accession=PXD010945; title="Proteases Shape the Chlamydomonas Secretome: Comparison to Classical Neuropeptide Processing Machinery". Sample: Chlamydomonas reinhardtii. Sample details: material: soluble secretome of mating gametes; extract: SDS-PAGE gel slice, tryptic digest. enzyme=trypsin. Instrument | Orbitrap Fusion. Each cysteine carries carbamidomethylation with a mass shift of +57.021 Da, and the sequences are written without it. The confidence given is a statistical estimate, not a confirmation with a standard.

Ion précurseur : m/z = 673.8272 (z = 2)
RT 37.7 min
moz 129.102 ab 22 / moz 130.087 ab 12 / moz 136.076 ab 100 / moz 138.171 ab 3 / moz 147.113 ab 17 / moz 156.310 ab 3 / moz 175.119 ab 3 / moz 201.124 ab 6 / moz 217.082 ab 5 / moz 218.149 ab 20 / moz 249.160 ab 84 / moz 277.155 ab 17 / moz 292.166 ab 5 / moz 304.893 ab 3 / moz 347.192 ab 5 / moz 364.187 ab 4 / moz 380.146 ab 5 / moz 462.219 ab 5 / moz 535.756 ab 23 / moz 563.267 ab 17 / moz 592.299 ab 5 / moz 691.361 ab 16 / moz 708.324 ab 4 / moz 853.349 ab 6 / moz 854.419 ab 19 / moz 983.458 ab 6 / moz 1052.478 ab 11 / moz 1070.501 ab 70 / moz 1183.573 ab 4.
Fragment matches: y1 (147.113), y2 (218.149), y3 (347.192), y4 (462.219), y5 (563.267), y6 (691.361), y7 (854.419), y8 (983.458), y9 (1070.501), y9++ (535.756), y10 (1183.573), y10++ (592.299), b2 (277.155), b3 (364.187), y1-H2O (129.102), y1-NH3 (130.087), y2-NH3 (201.124), a2 (249.160), internal SE (217.082), internal YK (292.166), internal SEY (380.146), imm Y (136.076)
Matches:
1. YLSEYKTDEAK (prob. 99%)
Modified residues: none
Elemental formula: C60H91N13O22
Calculated mass: 1345.6402 Da
Precursor mass error: -0.2 ppm
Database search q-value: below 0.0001
Protein match: 14-3-3-like protein (erb14, Q7X7A7)
Precursor neutral mass: 1345.640 Da
Order not shown by the fragments: none